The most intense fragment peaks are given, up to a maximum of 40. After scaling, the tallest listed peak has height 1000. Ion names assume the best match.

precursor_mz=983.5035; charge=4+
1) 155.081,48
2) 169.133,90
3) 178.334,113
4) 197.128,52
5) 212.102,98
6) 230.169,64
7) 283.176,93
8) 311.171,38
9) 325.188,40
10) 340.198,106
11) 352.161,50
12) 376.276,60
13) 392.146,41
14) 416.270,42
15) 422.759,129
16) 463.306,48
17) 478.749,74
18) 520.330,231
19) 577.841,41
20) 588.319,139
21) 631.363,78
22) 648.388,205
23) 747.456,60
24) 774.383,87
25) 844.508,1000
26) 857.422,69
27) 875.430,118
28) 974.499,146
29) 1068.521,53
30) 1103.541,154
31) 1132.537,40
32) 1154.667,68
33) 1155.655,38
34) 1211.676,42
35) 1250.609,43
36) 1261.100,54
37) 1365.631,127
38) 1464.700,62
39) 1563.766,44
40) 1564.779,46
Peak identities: 155.081 GP internal; 169.133 VP-CO internal; 197.128 VP internal; 212.102 GPG internal; 230.169 tag ion; 311.171 PGGV internal; 325.188 PVQ internal; 376.276 y1; 392.146 EFD internal; 422.759 y6++; 463.306 y2; 520.330 y3; 577.841 y10++; 631.363 y4-NH3; 648.388 y4; 747.456 y5; 844.508 y6; 1132.537 b20++; 1154.667 y10
Possible identities:
  SVGDGETVEFDVVEGEK[TMT6plex]GAEAANVTGPGGVPVQGSK[TMT6plex]: highly likely
Formula: C163[13C]8H274N42[15N]2O61 | Theoretical neutral mass: 3929.9900 Da | Mass error: -1.3 ppm | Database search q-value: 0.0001 | Protein: Y-box-binding protein 1 (YBX1, P67809) | Residues: 102-137 | Observed mass: 3929.985 Da | Residues the ladder does not order: S1-E20, A21-G26, P27-V30

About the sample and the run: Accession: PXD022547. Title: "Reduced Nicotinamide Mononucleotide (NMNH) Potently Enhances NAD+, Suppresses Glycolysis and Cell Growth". Sample source (organism): Homo sapiens. Sample conditions: material: cultured cells. The protease used was trypsin. Data were collected with HCD fragmentation on Orbitrap Fusion Lumos.